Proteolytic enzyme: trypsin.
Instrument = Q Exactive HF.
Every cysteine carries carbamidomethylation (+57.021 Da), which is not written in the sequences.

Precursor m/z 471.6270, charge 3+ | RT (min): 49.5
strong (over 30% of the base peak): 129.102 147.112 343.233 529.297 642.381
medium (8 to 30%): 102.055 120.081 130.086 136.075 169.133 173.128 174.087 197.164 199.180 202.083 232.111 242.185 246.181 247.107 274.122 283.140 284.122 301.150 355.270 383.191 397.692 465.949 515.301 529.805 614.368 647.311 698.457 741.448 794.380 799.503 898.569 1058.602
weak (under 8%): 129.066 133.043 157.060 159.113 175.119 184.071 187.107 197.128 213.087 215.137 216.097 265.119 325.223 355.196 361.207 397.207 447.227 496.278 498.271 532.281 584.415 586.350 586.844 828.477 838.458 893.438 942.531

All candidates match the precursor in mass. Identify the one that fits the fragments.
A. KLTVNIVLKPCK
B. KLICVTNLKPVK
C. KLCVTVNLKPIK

B, sequence KLICVTNLKPVK. The number of matched b and y ions is 5 for A, 15 for B and 3 for C.

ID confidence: near certain
Explained peaks: {"129.102": "y1-H2O", "343.233": "y3", "147.112": "y1", "246.181": "y2", "130.086": "y1-NH3", "799.503": "y7", "529.805": "y9(2+)", "515.301": "b4", "698.457": "y6", "169.133": "b3-H2O(2+)", "898.569": "y8", "355.270": "b3", "1058.602": "y9", "242.185": "b2", "465.949": "precursor-NH3(3+)", "614.368": "b5", "498.271": "b4-NH3", "133.043": "imm C(cam)", "325.223": "y3-H2O", "584.415": "y5", "942.531": "b8", "586.350": "y10(2+)"}